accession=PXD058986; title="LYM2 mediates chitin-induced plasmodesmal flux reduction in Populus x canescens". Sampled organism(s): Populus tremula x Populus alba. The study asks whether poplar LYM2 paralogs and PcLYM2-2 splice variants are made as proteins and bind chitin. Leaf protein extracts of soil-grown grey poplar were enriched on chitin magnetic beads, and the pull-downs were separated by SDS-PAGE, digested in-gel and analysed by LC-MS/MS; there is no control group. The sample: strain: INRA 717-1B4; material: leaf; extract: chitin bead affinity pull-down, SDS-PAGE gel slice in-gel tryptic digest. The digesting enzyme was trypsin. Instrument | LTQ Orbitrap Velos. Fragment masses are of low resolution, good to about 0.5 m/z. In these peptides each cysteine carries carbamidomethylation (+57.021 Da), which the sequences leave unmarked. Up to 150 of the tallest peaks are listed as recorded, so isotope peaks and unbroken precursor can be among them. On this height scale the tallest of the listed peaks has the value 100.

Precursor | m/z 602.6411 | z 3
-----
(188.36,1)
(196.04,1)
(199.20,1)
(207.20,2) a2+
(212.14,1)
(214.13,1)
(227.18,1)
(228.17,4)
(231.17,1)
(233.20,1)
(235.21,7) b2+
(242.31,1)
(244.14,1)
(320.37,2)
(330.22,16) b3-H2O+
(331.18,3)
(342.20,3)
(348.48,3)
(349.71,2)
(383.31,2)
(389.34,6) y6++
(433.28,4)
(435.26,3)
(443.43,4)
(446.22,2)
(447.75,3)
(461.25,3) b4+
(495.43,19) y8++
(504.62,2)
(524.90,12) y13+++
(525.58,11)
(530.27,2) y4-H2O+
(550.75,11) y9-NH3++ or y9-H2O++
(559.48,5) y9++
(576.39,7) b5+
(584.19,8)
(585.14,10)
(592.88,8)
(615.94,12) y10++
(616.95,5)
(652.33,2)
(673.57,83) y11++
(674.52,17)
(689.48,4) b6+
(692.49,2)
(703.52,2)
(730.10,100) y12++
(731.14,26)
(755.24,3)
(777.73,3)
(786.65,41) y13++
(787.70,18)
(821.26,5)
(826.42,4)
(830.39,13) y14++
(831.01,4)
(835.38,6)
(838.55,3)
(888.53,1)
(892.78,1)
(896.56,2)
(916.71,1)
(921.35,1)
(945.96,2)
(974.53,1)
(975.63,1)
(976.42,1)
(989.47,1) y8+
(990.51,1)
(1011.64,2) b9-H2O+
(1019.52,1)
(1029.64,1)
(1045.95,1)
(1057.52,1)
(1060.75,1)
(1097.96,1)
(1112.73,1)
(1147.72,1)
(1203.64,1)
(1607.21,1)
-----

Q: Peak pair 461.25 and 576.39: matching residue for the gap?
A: A difference of 115.14 is observed; it matches aspartate (D), residue mass 115.03.

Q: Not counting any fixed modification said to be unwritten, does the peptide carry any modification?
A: Yes, this peptide has oxidation on M14.

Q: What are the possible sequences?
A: FSILDIQPDTKPEM(ox)R
Confidence in the match: 99%

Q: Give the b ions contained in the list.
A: b2, b4, b5 and b6.

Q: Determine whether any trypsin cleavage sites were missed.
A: Zero.

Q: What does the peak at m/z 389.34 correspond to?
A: The peak at m/z 389.34 belongs to y6++, i.e. the last 6 residues (TKPEMR), charge 2+.